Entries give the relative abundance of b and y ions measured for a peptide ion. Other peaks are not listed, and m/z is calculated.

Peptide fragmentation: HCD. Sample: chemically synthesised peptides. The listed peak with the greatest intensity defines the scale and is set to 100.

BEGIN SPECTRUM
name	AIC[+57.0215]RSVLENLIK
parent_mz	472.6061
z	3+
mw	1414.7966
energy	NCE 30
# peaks
  147.113 (11) "y1"
  185.128 (8) "b2"
  260.197 (8) "y2"
  365.229 (2) "y6^2"
  373.281 (2) "y3"
  487.324 (6) "y4"
  501.260 (2) "b4"
  536.330 (3) "y9^2"
  588.292 (5) "b5"
  616.345 (100) "y10^2"
  672.887 (15) "y11^2"
  687.361 (11) "b6"
  729.451 (17) "y6"
  800.445 (2) "b7"
  1043.530 (2) "b9"
END SPECTRUM

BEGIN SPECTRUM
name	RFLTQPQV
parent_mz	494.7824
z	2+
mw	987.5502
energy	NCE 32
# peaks
  118.086 (3) "y1"
  246.145 (4) "y2"
  304.177 (2) "b2"
  323.687 (1) "b5^2"
  343.198 (25) "y3"
  417.261 (10) "b3"
  518.309 (14) "b4"
  646.367 (100) "b5"
  743.420 (1) "b6"
  871.478 (6) "b7"
END SPECTRUM

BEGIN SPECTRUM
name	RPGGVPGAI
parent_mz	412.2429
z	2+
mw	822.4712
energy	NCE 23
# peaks
  132.102 (50) "y1"
  203.139 (11) "y2"
  260.160 (1) "y3"
  282.666 (2) "b6^2"
  311.177 (9) "b7^2"
  346.696 (35) "b8^2"
  357.213 (54) "y4"
  467.272 (69) "b5"
  621.347 (44) "b7"
  692.384 (100) "b8"
END SPECTRUM

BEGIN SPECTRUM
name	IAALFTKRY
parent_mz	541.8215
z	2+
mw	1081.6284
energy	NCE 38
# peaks
  182.081 (5) "y1"
  185.128 (78) "b2"
  256.166 (47) "b3"
  284.166 (2) "y4^2"
  338.182 (8) "y2"
  357.700 (17) "y5^2"
  414.242 (15) "y6^2"
  449.761 (12) "y7^2"
  466.277 (12) "y3"
  485.279 (13) "y8^2"
  567.325 (47) "y4"
  714.393 (100) "y5"
  827.477 (40) "y6"
  898.515 (69) "y7"
  969.552 (44) "y8"
END SPECTRUM

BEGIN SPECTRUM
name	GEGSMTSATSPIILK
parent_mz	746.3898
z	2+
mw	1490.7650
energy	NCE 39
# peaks
  147.113 (46) "y1"
  187.071 (100) "b2"
  244.093 (36) "b3"
  260.197 (50) "y2"
  331.125 (14) "b4"
  373.281 (54) "y3"
  583.418 (96) "y5"
  670.450 (34) "y6"
  771.497 (32) "y7"
  842.535 (27) "y8"
  929.567 (50) "y9"
  1030.614 (45) "y10"
  1161.655 (6) "y11"
END SPECTRUM

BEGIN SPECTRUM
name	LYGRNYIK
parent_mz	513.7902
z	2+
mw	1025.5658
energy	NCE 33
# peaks
  147.113 (100) "y1"
  260.197 (15) "y2"
  277.155 (9) "b2"
  384.195 (7) "b6^2"
  457.248 (26) "y7^2"
  490.277 (8) "b4"
  604.320 (21) "b5"
  750.426 (59) "y6"
  767.383 (86) "b6"
  880.468 (49) "b7"
  913.489 (55) "y7"
END SPECTRUM

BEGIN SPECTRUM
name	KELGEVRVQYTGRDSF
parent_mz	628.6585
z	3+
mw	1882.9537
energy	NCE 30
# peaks
  166.086 (2) "y1"
  253.118 (1) "y2"
  258.145 (5) "b2"
  371.229 (4) "b3"
  557.293 (2) "b5"
  581.268 (2) "y5"
  614.807 (2) "y10^2"
  664.341 (22) "y11^2"
  682.315 (3) "y6"
  728.863 (4) "y12^2"
  757.373 (44) "y13^2"
  813.915 (100) "y14^2"
  845.379 (3) "y7"
  878.437 (85) "y15^2"
  973.437 (2) "y8"
  1072.506 (1) "y9"
END SPECTRUM

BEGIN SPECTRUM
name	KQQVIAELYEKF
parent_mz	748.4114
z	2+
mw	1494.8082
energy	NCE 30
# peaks
  257.161 (22) "b2"
  294.181 (86) "y2"
  423.224 (31) "y3"
  586.287 (25) "y4"
  597.372 (47) "b5"
  668.409 (22) "b6"
  699.371 (22) "y5"
  797.452 (44) "b7"
  828.414 (17) "y6"
  899.451 (42) "y7"
  910.536 (69) "b8"
  1012.535 (39) "y8"
  1073.599 (69) "b9"
  1111.603 (25) "y9"
  1202.642 (100) "b10"
  1239.662 (56) "y10"
END SPECTRUM

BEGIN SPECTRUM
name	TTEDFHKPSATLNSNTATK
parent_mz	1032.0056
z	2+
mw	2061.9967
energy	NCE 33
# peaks
  147.113 (1) "y1"
  203.103 (2) "b2"
  248.160 (10) "y2"
  319.198 (3) "y3"
  420.245 (7) "y4"
  447.172 (8) "b4"
  534.288 (5) "y5"
  594.241 (2) "b5"
  621.320 (3) "y6"
  731.299 (29) "b6"
  735.363 (12) "y7"
  808.923 (10) "y15^2"
  848.447 (4) "y8"
  859.394 (54) "b7"
  866.437 (7) "y16^2"
  930.958 (3) "y17^2"
  949.495 (2) "y9"
  1020.532 (3) "y10"
  1107.564 (8) "y11"
  1114.516 (2) "b10"
  1204.617 (100) "y12"
  1332.712 (18) "y13"
END SPECTRUM

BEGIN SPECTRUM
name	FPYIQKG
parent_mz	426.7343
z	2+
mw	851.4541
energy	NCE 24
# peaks
  204.134 (5) "y2"
  245.128 (10) "b2"
  304.674 (4) "y5^2"
  332.193 (5) "y3"
  353.200 (100) "y6^2"
  408.192 (3) "b3"
  445.277 (8) "y4"
  521.276 (2) "b4"
  608.340 (34) "y5"
  649.334 (4) "b5"
  705.393 (26) "y6"
END SPECTRUM

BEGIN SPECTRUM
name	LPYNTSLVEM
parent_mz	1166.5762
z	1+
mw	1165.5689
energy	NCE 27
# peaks
  211.144 (10) "b2"
  279.101 (3) "y2"
  374.207 (11) "b3"
  488.250 (38) "b4"
  578.285 (3) "y5"
  589.298 (55) "b5"
  676.330 (87) "b6"
  789.414 (78) "b7"
  793.376 (6) "y7"
  888.483 (100) "b8"
  1017.525 (66) "b9"
  1053.492 (20) "y9"
END SPECTRUM

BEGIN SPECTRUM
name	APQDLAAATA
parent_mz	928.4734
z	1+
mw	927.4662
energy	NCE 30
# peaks
  169.097 (7) "b2"
  297.156 (17) "b3"
  412.183 (93) "b4"
  525.267 (100) "b5"
  596.304 (99) "b6"
  667.341 (87) "b7"
  738.378 (39) "b8"
  839.426 (16) "b9"
END SPECTRUM

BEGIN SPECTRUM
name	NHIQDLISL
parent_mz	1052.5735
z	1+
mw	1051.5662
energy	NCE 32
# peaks
  252.109 (100) "b2"
  365.193 (73) "b3"
  493.252 (21) "b4"
  608.279 (64) "b5"
  721.363 (71) "b6"
  834.447 (33) "b7"
  921.479 (4) "b8"
  938.531 (3) "y8"
END SPECTRUM